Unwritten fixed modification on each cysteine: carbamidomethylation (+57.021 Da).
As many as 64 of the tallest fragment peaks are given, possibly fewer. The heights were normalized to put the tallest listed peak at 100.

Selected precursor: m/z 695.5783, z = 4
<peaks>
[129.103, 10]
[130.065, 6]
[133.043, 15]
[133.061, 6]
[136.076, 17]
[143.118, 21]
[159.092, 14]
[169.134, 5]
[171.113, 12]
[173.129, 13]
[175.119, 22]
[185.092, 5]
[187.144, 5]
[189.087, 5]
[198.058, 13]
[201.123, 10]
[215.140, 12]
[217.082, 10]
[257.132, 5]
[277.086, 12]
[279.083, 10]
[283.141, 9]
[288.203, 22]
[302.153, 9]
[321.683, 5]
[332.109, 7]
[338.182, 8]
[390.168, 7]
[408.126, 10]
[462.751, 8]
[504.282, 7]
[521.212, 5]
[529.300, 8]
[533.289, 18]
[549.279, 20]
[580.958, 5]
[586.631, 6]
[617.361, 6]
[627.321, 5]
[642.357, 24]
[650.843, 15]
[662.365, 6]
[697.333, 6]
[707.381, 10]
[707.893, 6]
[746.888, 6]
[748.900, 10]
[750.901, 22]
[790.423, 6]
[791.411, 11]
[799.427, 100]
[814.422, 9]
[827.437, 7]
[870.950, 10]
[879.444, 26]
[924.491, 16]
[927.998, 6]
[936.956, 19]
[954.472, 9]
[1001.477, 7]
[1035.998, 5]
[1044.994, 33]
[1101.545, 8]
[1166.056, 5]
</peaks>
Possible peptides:
* GLMM[Oxidation]ELSEDCPSIQDRFHLSEIR (prob. 0.85)
* GLM[Oxidation]MELSEDCPSIQDRFHLSEIR (prob. 0.10)
PTMs: oxidation on M4
Calculated mass: 2778.2775 Da
Precursor error: +2.4 ppm
Intensity explained: 66%
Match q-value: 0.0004
Protein match: Gamma-crystallin C (CRYGC, P07315)
Position in protein: 100-122
Species: Homo sapiens
Stretches of unproven order: G1-L2, Q14-D15, R16-H18, S20-E21
Fragment assignments (top candidate): 133.043 [immonium C(cam)] | 143.118 [a(2)] | 171.113 [b(2)] | 173.129 [internal-LS-CO] | 175.119 [y(1)] | 185.092 [internal-PS] | 189.087 [internal-SE-CO] | 201.123 [internal-LS] | 217.082 [internal-SE] | 277.086 [internal-M[Oxidation]E] | 279.083 [internal-MM[Oxidation]] | 288.203 [y(2)] | 302.153 [b(3)] | 332.109 [internal-SED] | 338.182 [internal-HLS] | 390.168 [internal-M[Oxidation]EL] | 408.126 [internal-MM[Oxidation]E] | 504.282 [y(4)] | 521.212 [internal-LMM[Oxidation]E] | 529.300 [y(8)^2] | 533.289 [y(13)^3] | 586.631 [y(14)^3] | 617.361 [y(5)] | 627.321 [b(6)-CH4SO] | 650.843 [y(10)^2] | 707.381 [y(11)^2] | 750.901 [y(12)^2] | 790.423 [y(13)-H2O^2] | 799.427 [y(13)^2] | 879.444 [y(14)^2] | 936.956 [y(15)^2] | 1001.477 [y(16)^2] | 1035.998 [y(17)-H2O^2] | 1044.994 [y(17)^2] | 1101.545 [y(18)^2] | 1166.056 [y(19)^2]

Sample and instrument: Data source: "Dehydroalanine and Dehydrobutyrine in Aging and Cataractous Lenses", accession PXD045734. Source species: Homo sapiens. Protease used: trypsin. Instrument: Q Exactive, HCD.